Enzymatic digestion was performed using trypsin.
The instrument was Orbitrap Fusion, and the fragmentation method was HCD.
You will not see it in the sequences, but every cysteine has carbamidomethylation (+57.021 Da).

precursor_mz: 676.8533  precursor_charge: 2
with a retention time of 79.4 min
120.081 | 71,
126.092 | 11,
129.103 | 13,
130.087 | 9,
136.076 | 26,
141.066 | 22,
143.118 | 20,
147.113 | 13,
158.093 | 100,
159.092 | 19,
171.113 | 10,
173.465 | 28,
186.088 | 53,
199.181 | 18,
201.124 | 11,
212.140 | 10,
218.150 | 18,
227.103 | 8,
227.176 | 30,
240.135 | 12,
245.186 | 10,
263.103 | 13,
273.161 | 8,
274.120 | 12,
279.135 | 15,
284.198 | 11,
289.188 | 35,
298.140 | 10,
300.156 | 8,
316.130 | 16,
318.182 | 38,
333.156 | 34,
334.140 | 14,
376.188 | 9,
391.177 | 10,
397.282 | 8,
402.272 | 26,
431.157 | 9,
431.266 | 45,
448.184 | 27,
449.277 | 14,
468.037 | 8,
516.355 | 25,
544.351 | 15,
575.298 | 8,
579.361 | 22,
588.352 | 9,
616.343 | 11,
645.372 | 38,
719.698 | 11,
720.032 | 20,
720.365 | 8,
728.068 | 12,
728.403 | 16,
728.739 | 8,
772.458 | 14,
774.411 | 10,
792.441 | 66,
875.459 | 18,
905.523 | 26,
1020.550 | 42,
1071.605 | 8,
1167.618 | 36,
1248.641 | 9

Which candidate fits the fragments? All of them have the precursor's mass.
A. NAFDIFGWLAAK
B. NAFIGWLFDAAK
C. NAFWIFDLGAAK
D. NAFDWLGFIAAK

A. Matched b and y ions stand at 13 for A, 7 for B, 7 for C and 10 for D.

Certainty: high
Matched peaks: {"imm F": 120.081, "y1-18": 129.103, "y1-17": 130.087, "y1": 147.113, "a2": 158.093, "imm W": 159.092, "b2": 186.088, "y2-17": 201.124, "y2": 218.150, "int(FD)": 263.103, "y3": 289.188, "b3-17": 316.130, "int(IFG)": 318.182, "b3": 333.156, "int(AFD)": 334.140, "int(FDI)": 376.188, "int(FGW)": 391.177, "y4": 402.272, "b4-17": 431.157, "b4": 448.184, "y5": 588.352, "y6": 645.372, "y7": 792.441, "y8": 905.523, "y9": 1020.550, "y10": 1167.618}